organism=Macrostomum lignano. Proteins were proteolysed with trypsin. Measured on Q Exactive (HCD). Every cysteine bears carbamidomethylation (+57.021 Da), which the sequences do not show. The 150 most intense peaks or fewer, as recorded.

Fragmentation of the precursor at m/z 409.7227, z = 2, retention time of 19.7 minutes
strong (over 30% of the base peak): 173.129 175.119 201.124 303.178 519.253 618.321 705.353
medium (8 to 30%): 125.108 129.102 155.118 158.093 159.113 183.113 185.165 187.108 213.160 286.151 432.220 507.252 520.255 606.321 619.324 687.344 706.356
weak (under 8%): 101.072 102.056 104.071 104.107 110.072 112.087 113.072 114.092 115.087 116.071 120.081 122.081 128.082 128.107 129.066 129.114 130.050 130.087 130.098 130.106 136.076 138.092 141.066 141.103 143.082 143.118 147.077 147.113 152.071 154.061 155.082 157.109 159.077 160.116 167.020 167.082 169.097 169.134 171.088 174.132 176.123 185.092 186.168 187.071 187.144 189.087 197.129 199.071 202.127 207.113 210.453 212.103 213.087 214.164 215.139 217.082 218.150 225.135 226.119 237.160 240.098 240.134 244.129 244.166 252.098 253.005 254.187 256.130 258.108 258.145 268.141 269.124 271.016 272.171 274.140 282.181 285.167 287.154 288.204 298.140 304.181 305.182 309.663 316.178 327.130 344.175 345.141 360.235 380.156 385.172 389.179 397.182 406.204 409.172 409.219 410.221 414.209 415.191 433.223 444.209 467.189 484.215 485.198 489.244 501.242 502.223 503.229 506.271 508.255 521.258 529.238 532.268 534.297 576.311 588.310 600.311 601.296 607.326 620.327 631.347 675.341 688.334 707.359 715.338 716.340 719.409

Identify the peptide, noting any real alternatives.
LSVSEQR, 0.99

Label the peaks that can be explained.
705.353 is y(6); 519.253 is y(4); 618.321 is y(5); 303.178 is y(2); 173.129 is a(2); 201.124 is b(2); 175.119 is y(1); 706.356 is y(6) isotope; 159.113 is int SV-CO; 619.324 is y(5) isotope; 520.255 is y(4) isotope; 286.151 is y(2)-NH3; 432.220 is y(3); 187.108 is int SV; 158.093 is y(1)-NH3; 687.344 is y(6)-H2O; 183.113 is b(2)-H2O; 217.082 is int SE; 282.181 is b(3)-H2O; 502.223 is y(4)-NH3; 101.072 is imm Q; 102.056 is imm E; 304.181 is y(2) isotope; 112.087 is imm R-NH3; 600.311 is y(5)-H2O; 345.141 is int SEQ; 240.098 is int EQ-H2O; 169.097 is int SV-H2O; 501.242 is y(4)-H2O; 189.087 is int SE-CO; 601.296 is y(5)-NH3; 202.127 is b(2) isotope; 174.132 is a(2) isotope; 414.209 is y(3)-H2O; 157.109 is y(1)-H2O; 707.359 is y(6) 2nd isotope; 620.327 is y(5) 2nd isotope; 199.071 is int SE-H2O; 274.140 is int SVS; 433.223 is y(3) isotope; 176.123 is y(1) isotope; 285.167 is y(2)-H2O; 415.191 is y(3)-NH3; 309.663 is y(5)^2; 258.108 is int EQ; 287.154 is y(2)-NH3 isotope; 521.258 is y(4) 2nd isotope; 305.182 is y(2) 2nd isotope; 444.209 is int VSEQ; 256.130 is int SVS-H2O; 503.229 is y(4)-NH3 isotope; 327.130 is int SEQ-H2O; 344.175 is y(6)-H2O^2; 160.116 is int SV-CO isotope; 129.114 is imm R

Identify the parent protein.
VWFD domain-containing protein (BOX15_Mlig008746g5, A0A267G4B8), residues 2040 to 2046; the same sequence is also encoded elsewhere (other genes: 2).

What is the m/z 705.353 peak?
The peak at m/z 705.353 comes from y(6), that is, the last 6 residues (SVSEQR), charge 1+.

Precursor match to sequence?
The calculated m/z is 409.7220, so the error is +1.8 ppm.